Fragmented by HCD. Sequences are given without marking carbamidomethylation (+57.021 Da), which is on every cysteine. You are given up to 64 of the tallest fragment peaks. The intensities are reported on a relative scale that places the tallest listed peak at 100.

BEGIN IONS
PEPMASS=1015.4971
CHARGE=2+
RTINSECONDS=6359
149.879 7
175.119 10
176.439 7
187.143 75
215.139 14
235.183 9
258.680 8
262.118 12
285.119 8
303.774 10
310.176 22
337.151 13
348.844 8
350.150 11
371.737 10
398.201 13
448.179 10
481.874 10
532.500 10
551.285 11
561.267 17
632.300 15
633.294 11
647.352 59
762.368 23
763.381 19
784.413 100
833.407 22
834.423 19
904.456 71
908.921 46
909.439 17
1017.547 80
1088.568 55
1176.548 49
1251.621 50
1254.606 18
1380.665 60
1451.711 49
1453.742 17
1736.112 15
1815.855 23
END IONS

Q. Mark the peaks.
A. {"a2": 187.143, "b2": 215.139, "y2": 310.176, "b5-H2O": 398.201, "b6-H2O": 561.267, "b7-H2O": 632.300, "y5": 647.352, "y6": 762.368, "y7": 833.407, "y8": 904.456, "y9": 1017.547, "y10": 1088.568, "y11": 1251.621, "y12": 1380.665, "y13": 1451.711, "y17": 1815.855}

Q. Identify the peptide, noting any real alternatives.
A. TISGGYAEYALAADHTVYK
Confidence: very high, 99%

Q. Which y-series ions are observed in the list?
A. y2, y5, y6, y7, y8, y9, y10, y11, y12, y13 and y17.